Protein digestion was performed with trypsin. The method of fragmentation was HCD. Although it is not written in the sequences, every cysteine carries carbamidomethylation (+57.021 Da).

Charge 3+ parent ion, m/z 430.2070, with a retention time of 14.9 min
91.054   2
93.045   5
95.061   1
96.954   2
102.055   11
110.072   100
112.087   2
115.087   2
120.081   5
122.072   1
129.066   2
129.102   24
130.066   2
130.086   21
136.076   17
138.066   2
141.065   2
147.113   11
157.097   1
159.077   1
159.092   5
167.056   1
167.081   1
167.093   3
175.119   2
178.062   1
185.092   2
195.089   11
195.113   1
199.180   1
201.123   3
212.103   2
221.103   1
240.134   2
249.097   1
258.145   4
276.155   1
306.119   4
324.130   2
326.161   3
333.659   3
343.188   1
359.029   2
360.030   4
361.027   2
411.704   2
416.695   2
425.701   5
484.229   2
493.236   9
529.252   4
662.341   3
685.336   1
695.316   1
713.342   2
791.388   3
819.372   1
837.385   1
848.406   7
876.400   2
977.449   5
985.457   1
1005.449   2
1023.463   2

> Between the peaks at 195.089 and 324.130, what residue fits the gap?
The gap comes to 129.041. The residue that fits is glutamate (E), residue mass 129.043.

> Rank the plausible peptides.
1. HGEWRPSYEK | almost certain

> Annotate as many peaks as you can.
y1 147.113; y2 276.155; b2 195.089; b3 324.130; b5++ 333.659; b7++ 425.701; y1-H2O 129.102; y1-NH3 130.086; y2-H2O 258.145; y2-NH3++ 130.066; b3-H2O 306.119; b7-H2O++ 416.695; a2 167.093; PS-CO internal 157.097; PS-H2O internal 167.081; PS internal 185.092; WR internal 343.188; GEWR internal 529.252; imm E 102.055; imm H 110.072; imm R-NH3 112.087; imm Y 136.076; imm W 159.092